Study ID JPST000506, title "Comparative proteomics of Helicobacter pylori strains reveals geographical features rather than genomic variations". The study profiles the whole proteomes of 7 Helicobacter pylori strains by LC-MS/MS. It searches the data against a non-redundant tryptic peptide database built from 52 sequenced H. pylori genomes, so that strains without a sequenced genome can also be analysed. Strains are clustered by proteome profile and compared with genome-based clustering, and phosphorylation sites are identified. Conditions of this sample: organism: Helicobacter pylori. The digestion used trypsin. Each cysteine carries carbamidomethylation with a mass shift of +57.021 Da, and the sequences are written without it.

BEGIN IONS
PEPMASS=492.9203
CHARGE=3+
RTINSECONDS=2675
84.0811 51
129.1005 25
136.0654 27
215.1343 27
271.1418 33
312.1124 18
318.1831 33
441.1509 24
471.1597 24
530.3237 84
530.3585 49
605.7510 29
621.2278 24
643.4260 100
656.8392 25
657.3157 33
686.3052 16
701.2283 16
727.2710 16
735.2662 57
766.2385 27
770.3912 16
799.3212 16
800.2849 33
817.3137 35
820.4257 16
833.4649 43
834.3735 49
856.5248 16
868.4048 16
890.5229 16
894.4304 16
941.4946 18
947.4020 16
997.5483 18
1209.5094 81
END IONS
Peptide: DNNNYNVLIVGNK
Posterior probability: 0.90
Calculated mass: 1475.7369 Da
Intensity explained: 38%
From protein: Phosphoribosylamine--glycine ligase (purD, O25817)
Neutral mass: 1475.739 Da
Order not shown by the fragments: D1-Y5, I9-V10, G11-K13
Assigned peaks: Imm-K-NH3 (84.0811) | internal-VGN (271.1418) | y3 (318.1831) | y5 (530.3237) | b5 (621.2278) | y6 (643.4260) | b6 (735.2662) | b7-NH3 (817.3137) | y8 (856.5248)